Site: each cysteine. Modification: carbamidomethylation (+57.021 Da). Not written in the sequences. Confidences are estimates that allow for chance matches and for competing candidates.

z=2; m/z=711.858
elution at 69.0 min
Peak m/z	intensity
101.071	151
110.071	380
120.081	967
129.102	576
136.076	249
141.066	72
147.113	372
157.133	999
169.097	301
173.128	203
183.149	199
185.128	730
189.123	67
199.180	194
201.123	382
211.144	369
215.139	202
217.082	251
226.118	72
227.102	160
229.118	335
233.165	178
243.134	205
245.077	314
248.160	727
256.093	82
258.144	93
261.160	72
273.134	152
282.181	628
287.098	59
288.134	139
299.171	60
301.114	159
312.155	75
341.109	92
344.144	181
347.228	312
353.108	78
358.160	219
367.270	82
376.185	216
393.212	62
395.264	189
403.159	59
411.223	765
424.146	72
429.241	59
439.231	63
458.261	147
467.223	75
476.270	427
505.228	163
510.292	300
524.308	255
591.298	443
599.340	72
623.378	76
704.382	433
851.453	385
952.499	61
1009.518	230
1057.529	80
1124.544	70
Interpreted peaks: y_1 +K at 147.113, y_2 +T at 248.160, y_3 +V at 347.228, y_4 +E at 476.270, y_5 +D at 591.298, y_6 +L at 704.382, y_7 +F at 851.453, y_8 +T at 952.499, y_9 +G at 1009.518, y_10 +D at 1124.544, b_2 +LA at 185.128, b_3 +N at 299.171, y_1-H2O at 129.102, y_4-H2O at 458.261, a_2 at 157.133, VT-CO internal at 173.128, VT internal at 201.123, DE-CO internal at 217.082, LD internal at 229.118, FL-CO internal at 233.165, DE internal at 245.077, FL internal at 261.160, NDG internal at 287.098, AND internal at 301.114, DEV internal at 344.144, LDE internal at 358.160, FLD internal at 376.185, FLDE internal at 505.228, imm F at 120.081
Candidate sequences:
  LANDGTFLDEVTK - near certain, 99%
Mods: none
Molecular formula: C62H99N15O23
Calculated mass: 1421.7038 Da
Explained intensity: 61%
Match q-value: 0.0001
Taxon: Saccharomyces cerevisiae
Observed mass: 1421.701 Da
Order taken from the database: L1-A2

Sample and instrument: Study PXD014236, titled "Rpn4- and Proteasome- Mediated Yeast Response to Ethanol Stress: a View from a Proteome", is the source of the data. Sample origin: Saccharomyces cerevisiae. The sample: medium: YPD. Proteolytic enzyme: trypsin. Analysis was carried out on Q Exactive HF.